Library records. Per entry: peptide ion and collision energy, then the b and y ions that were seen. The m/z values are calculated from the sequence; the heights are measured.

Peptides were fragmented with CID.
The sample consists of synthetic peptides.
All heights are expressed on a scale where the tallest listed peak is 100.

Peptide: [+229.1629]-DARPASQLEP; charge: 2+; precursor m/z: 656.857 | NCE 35
345.197 9 b1
478.262 7 b7++
534.804 14 b8++
572.335 2 b3
599.325 100 b9++
955.516 1 b7
968.516 9 y9
1068.600 2 b8
1197.642 4 b9

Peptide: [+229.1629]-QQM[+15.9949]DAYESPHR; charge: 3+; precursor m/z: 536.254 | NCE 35
175.119 10 y1
205.119 6 y3++
248.635 14 y4++
312.178 6 y2
313.156 4 y5++
358.229 14 b1
394.688 28 y6++
409.231 50 y3
430.206 24 y7++
486.287 36 b2
487.720 14 y8++
496.263 88 y4
561.238 4 y9++
625.305 100 y5
633.323 10 b3
716.822 26 b10++
748.350 52 b4
788.369 86 y6
819.387 100 b5
859.406 10 y7
974.433 6 y8
982.450 10 b6
1111.493 2 b7

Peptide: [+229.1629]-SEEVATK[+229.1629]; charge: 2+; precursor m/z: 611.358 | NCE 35
317.202 18 b1
324.218 4 y4++
376.276 36 y1
388.739 1 y5++
446.245 47 b2
453.261 3 y6++
477.323 58 y2
548.361 73 y3
575.287 100 b3
647.429 73 y4
674.356 45 b4
745.393 41 b5
776.472 51 y5
846.441 21 b6
905.514 29 y6